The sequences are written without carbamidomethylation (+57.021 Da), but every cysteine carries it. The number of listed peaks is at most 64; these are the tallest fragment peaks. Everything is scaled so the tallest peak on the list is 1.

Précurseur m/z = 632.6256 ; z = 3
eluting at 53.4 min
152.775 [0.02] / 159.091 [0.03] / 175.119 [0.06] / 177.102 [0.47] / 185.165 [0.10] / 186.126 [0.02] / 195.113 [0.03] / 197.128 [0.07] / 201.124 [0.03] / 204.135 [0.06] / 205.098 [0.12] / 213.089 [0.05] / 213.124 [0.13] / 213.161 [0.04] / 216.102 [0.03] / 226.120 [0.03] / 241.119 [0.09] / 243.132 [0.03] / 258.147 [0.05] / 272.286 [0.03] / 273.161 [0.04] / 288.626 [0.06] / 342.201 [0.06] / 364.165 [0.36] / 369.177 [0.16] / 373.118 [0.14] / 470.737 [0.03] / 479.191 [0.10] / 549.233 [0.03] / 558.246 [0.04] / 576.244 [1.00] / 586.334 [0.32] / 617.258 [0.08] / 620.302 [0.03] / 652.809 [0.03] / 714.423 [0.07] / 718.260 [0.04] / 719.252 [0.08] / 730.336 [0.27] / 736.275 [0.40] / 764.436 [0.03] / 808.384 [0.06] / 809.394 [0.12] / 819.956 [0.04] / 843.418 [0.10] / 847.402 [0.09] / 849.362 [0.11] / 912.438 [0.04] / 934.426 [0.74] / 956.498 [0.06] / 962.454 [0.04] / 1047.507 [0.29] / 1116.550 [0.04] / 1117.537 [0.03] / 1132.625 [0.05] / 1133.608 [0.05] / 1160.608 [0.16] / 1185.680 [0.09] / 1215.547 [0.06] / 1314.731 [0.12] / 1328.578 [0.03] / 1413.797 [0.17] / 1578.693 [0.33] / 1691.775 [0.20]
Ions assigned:
- 576.244: y5
- 934.426: b8
- 177.102: a2
- 736.275: y6
- 364.165: y3
- 1578.693: y13
- 1047.507: b9
- 1691.775: y14
- 1160.608: b10
- 373.118: internal-CPD
- 205.098: b2
- 849.362: y7
- 479.191: y4
- 719.252: y6-NH3
- 342.201: internal-DIL
- 288.626: y5++
- 204.135: y2
- 213.089: internal-PD
- 718.260: y6-H2O
- 962.454: y8
- 186.126: y2-H2O
Possible peptides:
  GFLTERDDILCPDCGK | near certain
Modified residues: only the fixed ones | Elemental formula: C79H126N22O28S2 | Explained intensity: 61% | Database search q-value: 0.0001 | Protein: Four and a half LIM domains protein 2 (FHL2, Q14192) | Position in protein: 262-277 | Stretches of unproven order: G1-F2, T4-D8, G15-K16

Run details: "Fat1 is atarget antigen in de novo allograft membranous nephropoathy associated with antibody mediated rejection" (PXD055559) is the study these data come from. The biological source of the sample is Homo sapiens. Digestion was done with trypsin. MS/MS acquired on Q Exactive.